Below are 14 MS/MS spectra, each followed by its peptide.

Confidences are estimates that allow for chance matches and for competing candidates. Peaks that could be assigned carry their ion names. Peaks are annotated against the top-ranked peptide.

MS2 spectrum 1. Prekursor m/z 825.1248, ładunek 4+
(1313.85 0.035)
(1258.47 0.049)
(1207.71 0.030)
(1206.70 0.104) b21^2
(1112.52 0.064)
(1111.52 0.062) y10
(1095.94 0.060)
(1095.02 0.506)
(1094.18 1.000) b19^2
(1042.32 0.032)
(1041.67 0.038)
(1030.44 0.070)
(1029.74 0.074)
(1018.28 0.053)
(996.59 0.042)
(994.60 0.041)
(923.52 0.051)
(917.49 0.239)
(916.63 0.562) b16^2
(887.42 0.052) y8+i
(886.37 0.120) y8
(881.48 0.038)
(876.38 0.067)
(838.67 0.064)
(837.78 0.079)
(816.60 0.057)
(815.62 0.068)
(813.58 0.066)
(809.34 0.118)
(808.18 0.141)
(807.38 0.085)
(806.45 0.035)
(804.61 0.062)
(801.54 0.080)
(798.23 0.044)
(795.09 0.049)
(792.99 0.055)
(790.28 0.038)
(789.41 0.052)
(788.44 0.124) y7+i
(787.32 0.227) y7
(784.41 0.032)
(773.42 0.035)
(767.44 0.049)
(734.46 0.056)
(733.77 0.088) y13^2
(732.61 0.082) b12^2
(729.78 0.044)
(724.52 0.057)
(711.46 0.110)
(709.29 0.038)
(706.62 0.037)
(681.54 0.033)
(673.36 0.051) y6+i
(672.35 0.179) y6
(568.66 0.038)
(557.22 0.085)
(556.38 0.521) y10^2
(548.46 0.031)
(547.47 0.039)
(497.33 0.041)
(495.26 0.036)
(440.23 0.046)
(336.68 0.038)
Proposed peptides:
* RRGYDEEETPETPEAAPEEPQVDPEEAAR (probable, 90%)

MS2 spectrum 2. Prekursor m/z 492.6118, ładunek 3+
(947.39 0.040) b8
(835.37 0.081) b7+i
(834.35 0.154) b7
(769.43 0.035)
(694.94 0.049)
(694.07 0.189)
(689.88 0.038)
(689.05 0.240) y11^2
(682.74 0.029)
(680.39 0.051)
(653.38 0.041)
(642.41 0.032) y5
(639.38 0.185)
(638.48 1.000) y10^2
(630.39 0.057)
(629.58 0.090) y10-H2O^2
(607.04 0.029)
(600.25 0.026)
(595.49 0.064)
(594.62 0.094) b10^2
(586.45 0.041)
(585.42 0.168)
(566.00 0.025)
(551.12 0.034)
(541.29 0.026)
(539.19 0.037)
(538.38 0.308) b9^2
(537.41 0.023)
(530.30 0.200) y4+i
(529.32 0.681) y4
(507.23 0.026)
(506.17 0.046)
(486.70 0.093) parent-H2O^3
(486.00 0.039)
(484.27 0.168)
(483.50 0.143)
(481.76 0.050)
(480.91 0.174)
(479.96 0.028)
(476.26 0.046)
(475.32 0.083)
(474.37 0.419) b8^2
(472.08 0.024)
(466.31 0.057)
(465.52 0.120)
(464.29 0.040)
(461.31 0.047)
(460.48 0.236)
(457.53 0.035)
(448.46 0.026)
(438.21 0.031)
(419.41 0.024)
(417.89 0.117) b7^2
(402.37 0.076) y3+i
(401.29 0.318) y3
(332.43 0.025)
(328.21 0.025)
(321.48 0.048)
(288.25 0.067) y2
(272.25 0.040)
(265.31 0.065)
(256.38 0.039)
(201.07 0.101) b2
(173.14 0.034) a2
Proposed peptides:
* VTFKENDLQLLR (confident, 99%)

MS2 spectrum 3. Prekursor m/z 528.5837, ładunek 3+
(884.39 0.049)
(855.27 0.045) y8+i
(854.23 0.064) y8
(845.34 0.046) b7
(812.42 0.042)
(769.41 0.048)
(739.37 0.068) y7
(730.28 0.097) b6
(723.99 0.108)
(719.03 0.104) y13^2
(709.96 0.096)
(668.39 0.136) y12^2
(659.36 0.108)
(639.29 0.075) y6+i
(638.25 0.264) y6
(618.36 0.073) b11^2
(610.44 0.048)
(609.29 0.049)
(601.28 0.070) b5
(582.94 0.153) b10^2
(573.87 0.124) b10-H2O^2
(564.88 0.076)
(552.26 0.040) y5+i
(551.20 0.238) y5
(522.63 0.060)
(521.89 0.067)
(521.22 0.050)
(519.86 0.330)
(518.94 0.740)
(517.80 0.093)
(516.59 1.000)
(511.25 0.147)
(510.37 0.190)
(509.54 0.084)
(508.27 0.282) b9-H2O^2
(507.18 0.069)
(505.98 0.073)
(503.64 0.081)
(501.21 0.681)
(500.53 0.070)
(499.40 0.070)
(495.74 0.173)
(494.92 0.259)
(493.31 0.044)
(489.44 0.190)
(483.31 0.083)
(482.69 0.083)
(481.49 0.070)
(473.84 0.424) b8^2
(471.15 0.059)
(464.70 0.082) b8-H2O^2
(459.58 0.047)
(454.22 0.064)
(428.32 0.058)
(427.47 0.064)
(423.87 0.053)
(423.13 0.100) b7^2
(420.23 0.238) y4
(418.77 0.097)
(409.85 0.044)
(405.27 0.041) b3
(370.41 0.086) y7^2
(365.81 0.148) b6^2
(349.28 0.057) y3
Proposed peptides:
* FTRPVEDTSMASDK (confident, 99%)

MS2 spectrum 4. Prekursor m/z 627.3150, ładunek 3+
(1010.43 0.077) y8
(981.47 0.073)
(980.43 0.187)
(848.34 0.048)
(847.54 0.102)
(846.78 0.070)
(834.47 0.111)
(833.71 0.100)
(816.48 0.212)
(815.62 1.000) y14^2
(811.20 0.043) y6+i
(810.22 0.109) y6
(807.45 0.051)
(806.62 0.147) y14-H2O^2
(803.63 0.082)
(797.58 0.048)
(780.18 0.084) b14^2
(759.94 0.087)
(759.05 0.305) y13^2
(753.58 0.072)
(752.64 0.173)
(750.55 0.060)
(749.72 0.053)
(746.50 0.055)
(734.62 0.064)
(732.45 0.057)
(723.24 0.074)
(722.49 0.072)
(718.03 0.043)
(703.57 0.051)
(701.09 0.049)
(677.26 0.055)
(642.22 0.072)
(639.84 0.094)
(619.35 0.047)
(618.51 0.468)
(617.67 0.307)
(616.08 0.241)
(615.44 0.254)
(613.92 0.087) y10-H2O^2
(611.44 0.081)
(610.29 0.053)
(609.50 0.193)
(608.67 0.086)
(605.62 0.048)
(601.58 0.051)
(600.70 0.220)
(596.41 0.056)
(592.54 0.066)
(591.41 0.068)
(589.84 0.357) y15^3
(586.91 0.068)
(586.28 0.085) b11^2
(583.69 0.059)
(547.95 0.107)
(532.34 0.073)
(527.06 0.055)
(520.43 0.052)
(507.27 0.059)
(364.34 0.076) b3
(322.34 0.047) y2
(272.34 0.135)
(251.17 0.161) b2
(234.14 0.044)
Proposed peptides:
* LHLGNTPHSITEEEFR (probable, 90%)

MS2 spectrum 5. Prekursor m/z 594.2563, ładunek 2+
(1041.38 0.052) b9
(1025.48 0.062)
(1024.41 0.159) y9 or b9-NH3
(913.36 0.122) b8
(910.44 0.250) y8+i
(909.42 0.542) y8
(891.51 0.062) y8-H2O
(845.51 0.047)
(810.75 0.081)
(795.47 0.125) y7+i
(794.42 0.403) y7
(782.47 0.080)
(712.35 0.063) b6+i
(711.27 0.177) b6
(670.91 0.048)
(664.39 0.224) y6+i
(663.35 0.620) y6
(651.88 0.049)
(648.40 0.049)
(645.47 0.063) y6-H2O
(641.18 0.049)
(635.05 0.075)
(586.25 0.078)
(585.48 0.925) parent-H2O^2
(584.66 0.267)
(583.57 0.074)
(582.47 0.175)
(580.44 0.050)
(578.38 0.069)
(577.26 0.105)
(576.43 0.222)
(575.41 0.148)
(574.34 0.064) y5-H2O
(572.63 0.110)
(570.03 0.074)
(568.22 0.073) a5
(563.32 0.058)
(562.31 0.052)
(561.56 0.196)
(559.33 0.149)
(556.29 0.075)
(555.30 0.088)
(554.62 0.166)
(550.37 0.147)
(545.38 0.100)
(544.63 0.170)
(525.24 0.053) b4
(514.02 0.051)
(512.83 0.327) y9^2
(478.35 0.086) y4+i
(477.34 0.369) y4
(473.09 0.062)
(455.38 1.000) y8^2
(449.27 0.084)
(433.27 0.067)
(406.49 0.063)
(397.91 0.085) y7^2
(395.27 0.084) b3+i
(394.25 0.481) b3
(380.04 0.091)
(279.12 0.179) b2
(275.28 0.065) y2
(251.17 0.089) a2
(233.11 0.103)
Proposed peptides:
* YDDMADAMKK (confident, 99%)

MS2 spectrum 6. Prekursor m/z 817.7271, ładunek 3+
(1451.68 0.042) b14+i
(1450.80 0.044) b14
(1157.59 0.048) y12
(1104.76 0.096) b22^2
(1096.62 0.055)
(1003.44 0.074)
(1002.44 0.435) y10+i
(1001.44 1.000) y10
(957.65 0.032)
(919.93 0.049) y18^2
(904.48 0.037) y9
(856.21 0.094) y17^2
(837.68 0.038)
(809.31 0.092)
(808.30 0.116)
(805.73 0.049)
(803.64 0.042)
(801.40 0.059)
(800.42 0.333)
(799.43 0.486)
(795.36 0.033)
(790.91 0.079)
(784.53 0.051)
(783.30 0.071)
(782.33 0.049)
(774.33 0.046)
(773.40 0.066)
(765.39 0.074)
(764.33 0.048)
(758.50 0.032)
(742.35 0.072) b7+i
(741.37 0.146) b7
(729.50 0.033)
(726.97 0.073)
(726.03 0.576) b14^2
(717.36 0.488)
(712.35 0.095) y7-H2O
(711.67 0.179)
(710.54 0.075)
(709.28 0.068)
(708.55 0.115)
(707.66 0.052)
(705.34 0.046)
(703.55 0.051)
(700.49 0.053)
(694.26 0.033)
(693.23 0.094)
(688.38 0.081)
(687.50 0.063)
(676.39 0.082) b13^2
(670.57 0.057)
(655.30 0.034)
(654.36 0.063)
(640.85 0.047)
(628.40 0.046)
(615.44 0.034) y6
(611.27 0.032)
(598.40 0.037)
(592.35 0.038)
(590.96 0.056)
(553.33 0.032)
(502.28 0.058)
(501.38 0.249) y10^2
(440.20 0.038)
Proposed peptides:
* SPGKNEQPDQVNGVPSSDQSGVPK (probable, 90%)

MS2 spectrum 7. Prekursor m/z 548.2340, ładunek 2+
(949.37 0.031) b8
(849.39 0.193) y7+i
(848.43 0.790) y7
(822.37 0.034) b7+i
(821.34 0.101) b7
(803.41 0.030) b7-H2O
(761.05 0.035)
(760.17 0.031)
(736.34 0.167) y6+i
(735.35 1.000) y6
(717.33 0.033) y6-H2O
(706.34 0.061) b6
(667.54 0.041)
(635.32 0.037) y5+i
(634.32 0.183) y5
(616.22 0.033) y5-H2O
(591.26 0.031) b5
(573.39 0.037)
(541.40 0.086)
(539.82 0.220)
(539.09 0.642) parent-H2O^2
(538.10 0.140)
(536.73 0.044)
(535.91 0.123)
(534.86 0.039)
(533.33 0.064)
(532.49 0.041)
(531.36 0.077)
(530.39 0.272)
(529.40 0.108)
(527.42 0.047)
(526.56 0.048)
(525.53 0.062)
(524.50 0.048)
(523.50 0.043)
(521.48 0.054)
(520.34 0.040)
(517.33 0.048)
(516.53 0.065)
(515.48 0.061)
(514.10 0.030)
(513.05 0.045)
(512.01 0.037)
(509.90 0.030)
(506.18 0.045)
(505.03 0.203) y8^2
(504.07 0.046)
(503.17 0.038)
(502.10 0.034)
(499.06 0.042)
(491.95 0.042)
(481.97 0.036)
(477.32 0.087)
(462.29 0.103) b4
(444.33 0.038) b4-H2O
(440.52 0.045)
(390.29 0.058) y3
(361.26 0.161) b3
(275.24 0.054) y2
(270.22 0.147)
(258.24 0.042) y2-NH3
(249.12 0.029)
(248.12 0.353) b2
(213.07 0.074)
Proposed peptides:
* SC[Carbamidomethyl]ITEDDQK (confident, 99%)

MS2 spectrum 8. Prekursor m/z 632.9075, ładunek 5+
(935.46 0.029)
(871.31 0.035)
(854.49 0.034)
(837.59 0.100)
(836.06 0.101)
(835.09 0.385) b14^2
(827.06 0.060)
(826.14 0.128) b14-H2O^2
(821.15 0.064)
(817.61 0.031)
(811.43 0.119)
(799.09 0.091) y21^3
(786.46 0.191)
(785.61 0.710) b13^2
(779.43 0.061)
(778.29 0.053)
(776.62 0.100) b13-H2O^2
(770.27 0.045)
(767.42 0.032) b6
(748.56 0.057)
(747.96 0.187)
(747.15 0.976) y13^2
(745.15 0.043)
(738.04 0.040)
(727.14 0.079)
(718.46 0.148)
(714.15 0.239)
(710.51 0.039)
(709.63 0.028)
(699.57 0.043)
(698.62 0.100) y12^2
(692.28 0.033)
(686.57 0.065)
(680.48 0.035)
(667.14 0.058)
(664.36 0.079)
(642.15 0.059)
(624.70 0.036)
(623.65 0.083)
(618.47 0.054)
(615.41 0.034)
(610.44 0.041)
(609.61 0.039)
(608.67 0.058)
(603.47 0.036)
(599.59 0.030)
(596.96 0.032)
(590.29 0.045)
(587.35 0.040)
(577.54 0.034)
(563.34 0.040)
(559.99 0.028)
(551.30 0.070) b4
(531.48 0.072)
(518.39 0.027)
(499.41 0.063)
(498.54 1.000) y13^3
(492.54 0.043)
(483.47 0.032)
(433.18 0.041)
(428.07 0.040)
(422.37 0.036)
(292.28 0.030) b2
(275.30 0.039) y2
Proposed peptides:
* YQQMTDSEIRDSDVPLEIHIGVDEDKK (probable, 90%)

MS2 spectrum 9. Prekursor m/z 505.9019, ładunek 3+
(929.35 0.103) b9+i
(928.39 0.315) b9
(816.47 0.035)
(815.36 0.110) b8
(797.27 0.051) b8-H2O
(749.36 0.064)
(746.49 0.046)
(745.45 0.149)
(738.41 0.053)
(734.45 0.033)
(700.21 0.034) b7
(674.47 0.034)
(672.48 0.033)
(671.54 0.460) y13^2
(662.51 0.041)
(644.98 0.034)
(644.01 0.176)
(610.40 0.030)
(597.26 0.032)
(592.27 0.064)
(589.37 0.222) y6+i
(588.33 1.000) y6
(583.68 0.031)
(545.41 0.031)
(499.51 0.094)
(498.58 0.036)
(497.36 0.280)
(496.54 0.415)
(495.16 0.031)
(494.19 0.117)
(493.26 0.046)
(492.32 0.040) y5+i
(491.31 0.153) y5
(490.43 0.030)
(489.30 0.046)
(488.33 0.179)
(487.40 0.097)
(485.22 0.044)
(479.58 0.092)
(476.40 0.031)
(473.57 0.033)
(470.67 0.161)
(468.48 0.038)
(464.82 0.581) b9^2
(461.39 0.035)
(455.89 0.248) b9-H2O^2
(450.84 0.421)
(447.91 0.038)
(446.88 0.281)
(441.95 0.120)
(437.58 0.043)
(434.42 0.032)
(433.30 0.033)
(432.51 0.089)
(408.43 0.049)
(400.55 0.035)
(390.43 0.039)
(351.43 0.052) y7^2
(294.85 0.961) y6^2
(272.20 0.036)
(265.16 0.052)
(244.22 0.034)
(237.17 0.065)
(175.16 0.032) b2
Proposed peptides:
* SSGSHEDDLPGSSIK (confident, 99%)

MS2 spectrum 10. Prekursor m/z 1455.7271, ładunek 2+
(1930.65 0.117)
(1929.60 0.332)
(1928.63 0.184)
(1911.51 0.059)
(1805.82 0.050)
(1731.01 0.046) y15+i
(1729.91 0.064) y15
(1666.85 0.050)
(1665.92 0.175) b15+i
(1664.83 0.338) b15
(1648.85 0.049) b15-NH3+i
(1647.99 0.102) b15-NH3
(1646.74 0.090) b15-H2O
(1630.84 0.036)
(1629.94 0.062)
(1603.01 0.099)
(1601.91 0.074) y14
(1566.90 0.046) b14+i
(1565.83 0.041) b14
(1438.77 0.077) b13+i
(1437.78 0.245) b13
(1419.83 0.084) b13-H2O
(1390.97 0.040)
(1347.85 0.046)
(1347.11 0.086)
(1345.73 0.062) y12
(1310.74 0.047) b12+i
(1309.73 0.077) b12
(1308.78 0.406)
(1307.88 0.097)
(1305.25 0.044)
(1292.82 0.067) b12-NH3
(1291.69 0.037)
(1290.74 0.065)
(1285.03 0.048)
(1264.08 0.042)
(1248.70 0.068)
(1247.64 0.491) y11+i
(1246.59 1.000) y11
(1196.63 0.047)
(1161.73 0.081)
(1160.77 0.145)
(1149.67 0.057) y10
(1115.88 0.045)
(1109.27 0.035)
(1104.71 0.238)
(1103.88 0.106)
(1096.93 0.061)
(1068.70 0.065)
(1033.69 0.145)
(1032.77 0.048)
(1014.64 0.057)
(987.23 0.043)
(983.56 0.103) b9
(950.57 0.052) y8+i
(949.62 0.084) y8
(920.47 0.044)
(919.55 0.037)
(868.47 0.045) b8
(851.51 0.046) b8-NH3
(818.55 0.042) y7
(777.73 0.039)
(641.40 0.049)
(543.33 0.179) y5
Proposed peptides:
* INDPIESVDPTQQQVPAEMFQPLTGR (probable, 90%)

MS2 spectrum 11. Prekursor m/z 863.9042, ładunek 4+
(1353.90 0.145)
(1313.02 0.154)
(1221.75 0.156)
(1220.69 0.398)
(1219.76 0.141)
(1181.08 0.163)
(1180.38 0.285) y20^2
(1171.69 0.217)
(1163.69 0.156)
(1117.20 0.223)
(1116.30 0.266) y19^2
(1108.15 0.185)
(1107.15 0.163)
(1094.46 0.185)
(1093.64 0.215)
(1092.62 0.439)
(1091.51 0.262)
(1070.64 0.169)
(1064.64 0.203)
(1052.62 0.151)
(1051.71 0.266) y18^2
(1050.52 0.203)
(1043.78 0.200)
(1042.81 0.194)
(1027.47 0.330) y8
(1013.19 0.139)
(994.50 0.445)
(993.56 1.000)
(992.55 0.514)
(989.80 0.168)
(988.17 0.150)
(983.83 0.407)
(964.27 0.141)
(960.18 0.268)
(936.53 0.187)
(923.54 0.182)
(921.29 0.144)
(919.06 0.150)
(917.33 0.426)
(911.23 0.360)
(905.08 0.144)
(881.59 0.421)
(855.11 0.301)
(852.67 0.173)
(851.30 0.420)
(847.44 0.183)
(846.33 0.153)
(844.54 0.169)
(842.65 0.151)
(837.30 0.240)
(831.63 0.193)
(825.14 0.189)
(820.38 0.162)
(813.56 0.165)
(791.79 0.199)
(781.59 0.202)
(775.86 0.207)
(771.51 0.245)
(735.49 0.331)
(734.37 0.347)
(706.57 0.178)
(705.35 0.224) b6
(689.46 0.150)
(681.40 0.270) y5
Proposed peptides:
* INQMAFYILQEQETAMAAEKDNTMYTEIR (probable, 90%)

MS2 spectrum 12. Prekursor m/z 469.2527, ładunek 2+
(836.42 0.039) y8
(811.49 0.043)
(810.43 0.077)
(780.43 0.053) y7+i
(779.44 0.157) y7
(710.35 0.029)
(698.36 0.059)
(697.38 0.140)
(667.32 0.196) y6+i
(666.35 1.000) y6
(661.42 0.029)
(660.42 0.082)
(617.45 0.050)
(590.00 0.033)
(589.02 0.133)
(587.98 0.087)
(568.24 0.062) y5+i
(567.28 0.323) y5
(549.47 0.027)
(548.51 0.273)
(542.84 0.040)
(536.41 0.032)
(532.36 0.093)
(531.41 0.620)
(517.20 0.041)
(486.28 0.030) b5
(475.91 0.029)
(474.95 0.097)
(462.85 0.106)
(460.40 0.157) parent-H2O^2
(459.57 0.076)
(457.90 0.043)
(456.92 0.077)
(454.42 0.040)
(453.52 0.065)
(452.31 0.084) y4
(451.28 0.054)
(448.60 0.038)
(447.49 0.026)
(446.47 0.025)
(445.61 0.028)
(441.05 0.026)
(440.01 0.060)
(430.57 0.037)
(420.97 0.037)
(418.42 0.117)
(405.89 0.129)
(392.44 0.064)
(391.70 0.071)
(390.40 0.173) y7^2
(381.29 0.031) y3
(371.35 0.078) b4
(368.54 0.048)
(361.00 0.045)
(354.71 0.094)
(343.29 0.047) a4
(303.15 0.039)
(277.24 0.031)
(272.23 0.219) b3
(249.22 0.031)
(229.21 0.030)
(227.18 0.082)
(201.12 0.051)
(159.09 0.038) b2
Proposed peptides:
* TGIVDAFSK (confident, 99%)

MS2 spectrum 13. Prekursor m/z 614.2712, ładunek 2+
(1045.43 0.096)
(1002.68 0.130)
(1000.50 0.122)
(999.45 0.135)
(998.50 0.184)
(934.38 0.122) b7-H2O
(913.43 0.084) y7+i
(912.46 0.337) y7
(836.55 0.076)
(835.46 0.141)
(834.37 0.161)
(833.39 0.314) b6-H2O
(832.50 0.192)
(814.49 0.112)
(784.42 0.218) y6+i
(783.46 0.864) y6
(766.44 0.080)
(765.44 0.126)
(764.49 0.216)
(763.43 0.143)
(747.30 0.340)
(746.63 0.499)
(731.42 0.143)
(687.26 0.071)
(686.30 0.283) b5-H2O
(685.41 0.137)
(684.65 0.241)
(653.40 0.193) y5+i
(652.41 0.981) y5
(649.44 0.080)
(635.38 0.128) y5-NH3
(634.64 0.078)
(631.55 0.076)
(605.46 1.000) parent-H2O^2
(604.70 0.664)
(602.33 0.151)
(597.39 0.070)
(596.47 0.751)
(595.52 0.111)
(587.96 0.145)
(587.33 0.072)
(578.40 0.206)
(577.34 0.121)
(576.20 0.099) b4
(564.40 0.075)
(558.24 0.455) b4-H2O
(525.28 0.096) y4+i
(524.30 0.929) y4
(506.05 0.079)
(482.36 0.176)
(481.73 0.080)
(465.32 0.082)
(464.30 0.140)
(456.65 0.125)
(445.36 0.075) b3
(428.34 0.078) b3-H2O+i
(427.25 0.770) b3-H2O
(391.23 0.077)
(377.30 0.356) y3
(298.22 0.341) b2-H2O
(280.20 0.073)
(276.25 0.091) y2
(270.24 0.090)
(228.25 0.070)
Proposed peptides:
* EWEMQFTEK (confident, 99%)

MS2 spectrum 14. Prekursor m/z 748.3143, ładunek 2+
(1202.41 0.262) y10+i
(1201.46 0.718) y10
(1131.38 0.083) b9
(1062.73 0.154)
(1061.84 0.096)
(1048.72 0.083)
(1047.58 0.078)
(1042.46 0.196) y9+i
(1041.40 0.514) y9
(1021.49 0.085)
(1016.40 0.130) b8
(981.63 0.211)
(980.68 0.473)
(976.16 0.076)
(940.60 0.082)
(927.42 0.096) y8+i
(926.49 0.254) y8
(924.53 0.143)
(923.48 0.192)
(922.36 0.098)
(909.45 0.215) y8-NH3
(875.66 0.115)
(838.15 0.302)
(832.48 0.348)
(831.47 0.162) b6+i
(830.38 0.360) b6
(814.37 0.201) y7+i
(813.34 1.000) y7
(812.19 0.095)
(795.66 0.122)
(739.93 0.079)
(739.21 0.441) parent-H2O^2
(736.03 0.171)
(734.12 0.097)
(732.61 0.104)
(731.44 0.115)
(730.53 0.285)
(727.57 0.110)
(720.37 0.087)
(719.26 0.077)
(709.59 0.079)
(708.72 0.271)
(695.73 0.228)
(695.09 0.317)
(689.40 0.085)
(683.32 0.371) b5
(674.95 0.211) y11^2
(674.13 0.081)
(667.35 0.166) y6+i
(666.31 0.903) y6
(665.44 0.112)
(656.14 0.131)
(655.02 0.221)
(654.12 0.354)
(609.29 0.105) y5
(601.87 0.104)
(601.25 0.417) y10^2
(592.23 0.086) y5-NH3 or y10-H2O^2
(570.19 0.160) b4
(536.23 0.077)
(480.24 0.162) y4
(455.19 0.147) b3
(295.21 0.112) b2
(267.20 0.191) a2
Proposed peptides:
* FFC[Carbamidomethyl]DLFGEDSMK (confident, 99%)

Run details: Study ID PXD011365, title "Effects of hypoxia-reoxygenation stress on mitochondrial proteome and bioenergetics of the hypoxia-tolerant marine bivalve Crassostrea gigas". Origin (species): Magallana gigas. The study asks how hypoxia-reoxygenation stress changes mitochondrial function and the mitochondrial proteome and phosphoproteome of the hypoxia-tolerant Pacific oyster. Gill mitochondria from oysters exposed to normoxia (control), 24 h hypoxia, or hypoxia followed by 1 h reoxygenation were analysed. Total mitochondrial proteome (n=3 per condition) and phosphoprotein-enriched fractions (n=5 per condition) were measured. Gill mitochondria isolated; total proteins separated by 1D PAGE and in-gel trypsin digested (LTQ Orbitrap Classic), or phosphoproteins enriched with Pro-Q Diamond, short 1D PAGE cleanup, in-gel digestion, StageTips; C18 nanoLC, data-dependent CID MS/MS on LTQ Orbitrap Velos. Proteins were proteolysed with trypsin. Fragment m/z values are accurate only to about 0.5.